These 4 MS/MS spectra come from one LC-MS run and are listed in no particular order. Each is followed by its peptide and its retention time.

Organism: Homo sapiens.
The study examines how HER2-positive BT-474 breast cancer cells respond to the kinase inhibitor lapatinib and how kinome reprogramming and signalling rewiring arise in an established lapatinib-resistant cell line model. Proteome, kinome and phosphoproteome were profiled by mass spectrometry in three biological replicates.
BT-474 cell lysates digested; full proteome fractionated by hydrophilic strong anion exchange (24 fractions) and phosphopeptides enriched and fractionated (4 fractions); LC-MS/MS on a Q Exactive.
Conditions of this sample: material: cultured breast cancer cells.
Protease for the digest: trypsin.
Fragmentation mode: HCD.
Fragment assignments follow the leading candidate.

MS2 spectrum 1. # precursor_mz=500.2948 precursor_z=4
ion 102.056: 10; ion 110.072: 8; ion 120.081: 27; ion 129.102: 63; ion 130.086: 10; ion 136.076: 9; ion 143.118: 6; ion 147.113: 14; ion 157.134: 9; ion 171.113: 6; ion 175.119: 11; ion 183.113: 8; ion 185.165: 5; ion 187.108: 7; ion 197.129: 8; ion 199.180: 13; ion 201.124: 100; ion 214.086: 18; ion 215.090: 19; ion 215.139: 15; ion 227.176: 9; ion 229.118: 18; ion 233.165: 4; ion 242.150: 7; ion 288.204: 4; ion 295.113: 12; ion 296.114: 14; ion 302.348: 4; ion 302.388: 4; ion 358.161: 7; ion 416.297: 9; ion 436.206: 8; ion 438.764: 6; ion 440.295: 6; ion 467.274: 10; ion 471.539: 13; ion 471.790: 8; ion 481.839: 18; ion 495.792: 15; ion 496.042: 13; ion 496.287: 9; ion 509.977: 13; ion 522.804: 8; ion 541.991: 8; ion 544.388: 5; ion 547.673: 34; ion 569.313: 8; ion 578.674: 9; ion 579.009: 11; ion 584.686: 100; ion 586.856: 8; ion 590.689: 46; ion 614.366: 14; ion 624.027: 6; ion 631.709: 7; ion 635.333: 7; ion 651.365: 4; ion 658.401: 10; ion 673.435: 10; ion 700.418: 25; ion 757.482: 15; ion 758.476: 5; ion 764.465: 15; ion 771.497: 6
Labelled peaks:
- 201.124: a2
- 129.102: y1-18
- 590.689: y14^3+
- 547.673: y13^3+
- 700.418: y11^2+
- 229.118: b2
- 764.465: y12^2+
- 495.792: precursor-18^4+
- 147.113: y1
- 496.042: precursor-17^4+
- 509.977: y12^3+
- 471.539: y15^4+
- 102.056: Imm-E
- 673.435: y5
- 130.086: y1-17
- 467.274: y11^3+
- 416.297: y3
- 586.856: y9^2+
- 471.790: y15^4+ isotope
- 522.804: y8^2+
- 358.161: b3
- 544.388: y4
Best hit: DLEIKNLKEEIEKLRK - 0.99
Eluted at 79.2 min

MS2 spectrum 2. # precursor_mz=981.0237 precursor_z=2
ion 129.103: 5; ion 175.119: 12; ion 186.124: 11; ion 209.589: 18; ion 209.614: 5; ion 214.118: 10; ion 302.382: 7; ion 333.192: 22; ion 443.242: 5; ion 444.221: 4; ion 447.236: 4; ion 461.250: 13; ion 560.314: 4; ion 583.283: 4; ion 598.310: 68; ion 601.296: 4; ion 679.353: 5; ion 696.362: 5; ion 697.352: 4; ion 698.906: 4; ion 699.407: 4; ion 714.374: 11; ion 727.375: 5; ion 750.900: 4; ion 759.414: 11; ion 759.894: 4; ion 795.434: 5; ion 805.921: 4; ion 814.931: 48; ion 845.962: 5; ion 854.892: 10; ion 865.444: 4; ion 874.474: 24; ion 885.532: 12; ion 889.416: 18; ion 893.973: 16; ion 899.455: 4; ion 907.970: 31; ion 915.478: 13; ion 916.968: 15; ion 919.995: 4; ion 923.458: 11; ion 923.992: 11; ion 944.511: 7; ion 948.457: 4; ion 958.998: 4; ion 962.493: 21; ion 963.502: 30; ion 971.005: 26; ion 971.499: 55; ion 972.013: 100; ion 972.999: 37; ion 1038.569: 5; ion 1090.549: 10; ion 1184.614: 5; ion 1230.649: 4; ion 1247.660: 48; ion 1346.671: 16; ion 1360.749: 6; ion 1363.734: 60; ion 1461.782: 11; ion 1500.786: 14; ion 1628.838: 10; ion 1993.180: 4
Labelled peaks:
- 972.013: precursor-18^2+
- 598.310: y4
- 1363.734: b13
- 814.931: b15^2+
- 1247.660: y10
- 907.970: b16^2+
- 874.474: y15^2+
- 333.192: y2
- 1500.786: b14
- 461.250: y3
- 915.478: y16-17^2+
- 923.992: y16^2+
- 923.458: y7
- 186.124: a2
- 1461.782: y12
- 714.374: b7
- 214.118: b2
- 1628.838: b15
- 1360.749: y11
- 1038.569: b10
- 696.362: b7-18
- 845.962: y14^2+
- 129.103: y1-18
- 795.434: y13^2+
- 443.242: y3-18
- 697.352: b7-17
- 805.921: b15-18^2+
- 865.444: b9-17
- 444.221: y3-17
- 899.455: b16-17^2+
- 601.296: b6
- 583.283: b6-18
- 1230.649: y10-17
- 750.900: b14^2+
Best hit: NVGTQTLPARPLDHQWK - 0.99
Eluted at 54.9 min

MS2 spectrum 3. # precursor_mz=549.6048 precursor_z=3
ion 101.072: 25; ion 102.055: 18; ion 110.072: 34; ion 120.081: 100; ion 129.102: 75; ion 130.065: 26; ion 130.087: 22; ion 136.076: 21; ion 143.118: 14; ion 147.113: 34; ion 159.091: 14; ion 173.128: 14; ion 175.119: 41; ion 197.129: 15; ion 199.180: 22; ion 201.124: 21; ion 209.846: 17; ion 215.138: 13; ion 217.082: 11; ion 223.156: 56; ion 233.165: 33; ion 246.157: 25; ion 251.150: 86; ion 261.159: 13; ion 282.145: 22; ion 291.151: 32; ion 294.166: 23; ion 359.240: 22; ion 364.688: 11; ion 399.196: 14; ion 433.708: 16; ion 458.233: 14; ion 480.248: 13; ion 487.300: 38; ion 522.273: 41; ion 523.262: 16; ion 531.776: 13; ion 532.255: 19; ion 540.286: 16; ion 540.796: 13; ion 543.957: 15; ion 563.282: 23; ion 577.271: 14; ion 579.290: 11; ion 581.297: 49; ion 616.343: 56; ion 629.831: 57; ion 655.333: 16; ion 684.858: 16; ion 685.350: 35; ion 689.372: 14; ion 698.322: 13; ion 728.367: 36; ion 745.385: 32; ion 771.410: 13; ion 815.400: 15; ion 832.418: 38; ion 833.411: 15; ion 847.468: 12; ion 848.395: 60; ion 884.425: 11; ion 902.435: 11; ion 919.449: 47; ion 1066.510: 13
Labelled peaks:
- 120.081: Imm-F
- 616.343: y5
- 581.297: b4
- 919.449: y8
- 175.119: y1
- 487.300: y4
- 832.418: y7
- 728.367: b5
- 110.072: Imm-H
- 745.385: y6
- 291.151: b4^2+
- 101.072: Imm-Q
- 246.157: y2
- 563.282: b4-18
- 294.166: b2
- 359.240: y3
- 282.145: b4-18^2+
- 102.055: Imm-E
- 815.400: b6
- 159.091: Imm-W
- 399.196: b6-18^2+
- 480.248: b3
- 1066.510: y9
- 364.688: b5^2+
- 902.435: b7
- 217.082: internal-SE
- 884.425: b7-18
Best hit: RHWTFSSEEQLAR - 0.99
Eluted at 52.7 min

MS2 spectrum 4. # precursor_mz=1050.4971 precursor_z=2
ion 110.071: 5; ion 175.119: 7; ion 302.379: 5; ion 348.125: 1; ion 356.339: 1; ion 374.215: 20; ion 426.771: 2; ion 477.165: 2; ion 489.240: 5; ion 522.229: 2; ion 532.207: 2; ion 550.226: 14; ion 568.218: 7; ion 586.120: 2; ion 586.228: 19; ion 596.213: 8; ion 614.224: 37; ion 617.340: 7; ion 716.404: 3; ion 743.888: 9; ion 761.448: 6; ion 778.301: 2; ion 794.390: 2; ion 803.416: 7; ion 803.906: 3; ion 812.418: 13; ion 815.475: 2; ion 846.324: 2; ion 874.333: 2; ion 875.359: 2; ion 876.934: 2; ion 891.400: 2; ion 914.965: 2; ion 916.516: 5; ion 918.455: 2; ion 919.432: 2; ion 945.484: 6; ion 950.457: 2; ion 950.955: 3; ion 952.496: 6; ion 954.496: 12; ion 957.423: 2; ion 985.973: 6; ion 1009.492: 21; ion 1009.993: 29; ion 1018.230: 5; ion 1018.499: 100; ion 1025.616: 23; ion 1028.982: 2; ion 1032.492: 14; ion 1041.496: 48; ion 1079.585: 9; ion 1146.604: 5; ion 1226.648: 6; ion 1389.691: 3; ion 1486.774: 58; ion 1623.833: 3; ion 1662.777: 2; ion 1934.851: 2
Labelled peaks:
- 1018.499: precursor-64^2+
- 1486.774: y12
- 1041.496: precursor-18^2+
- 614.224: b5
- 374.215: y3
- 586.228: a5
- 550.226: b5-64
- 812.418: y13^2+
- 1079.585: y9
- 743.888: y12^2+
- 596.213: b5-18
- 617.340: y5
- 175.119: y1
- 803.416: y13-18^2+
- 1226.648: y10
- 985.973: y16^2+
- 110.071: Imm-H
- 916.516: y8
- 489.240: y4
- 803.906: y13-17^2+
- 1623.833: y13
- 950.955: y15^2+ isotope
- 716.404: y6
- 876.934: y14^2+
- 950.457: y15^2+
- 874.333: b7
- 918.455: y15-64^2+
- 1662.777: b14-64
- 477.165: b4
- 815.475: y7
- 348.125: b3
Best hit: EAM(ox)EHPYFYTVVKDQAR - 0.99
Eluted at 59.0 min